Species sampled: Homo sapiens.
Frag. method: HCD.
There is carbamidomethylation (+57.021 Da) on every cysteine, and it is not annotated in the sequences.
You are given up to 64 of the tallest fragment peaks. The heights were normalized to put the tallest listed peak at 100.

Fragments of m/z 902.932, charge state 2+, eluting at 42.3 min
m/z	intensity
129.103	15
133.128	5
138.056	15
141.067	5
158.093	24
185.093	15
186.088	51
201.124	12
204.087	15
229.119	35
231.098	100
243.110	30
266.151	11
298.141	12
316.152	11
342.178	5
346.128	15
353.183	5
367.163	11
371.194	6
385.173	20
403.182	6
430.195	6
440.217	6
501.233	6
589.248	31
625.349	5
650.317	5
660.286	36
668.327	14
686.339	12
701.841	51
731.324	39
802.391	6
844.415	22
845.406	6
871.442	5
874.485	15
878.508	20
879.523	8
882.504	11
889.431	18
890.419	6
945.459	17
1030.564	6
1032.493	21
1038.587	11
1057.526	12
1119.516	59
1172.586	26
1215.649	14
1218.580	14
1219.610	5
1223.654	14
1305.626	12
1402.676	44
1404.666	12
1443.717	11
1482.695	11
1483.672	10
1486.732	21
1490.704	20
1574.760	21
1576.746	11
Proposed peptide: LDSSPSVSSTLAAKDDPD [99%]
Modified residues: none
Elemental formula: C74H121N19O33
Calculated monoisotopic mass: 1803.8374 Da
Explained intensity: 57%
Bonds covered: 14 of 17
Precursor neutral mass: 1803.849 Da
Peaks accounted for:
int. SP 185.09
a2 201.12
b2 229.12
y2 231.10
b3-H2O 298.14
b3 316.15
y3 346.13
int. SPSV 371.19
b4-H2O 385.17
b4 403.18
int. AKDD 430.20
y5 589.25
y6 660.29
b7-H2O 668.33
b7 686.34
y14²⁺ 701.84
y7 731.32
y8 844.42
y9 945.46
y10 1032.49
y11 1119.52
y12 1218.58
y13 1305.63
y14 1402.68
b16 1574.76
y16 1576.75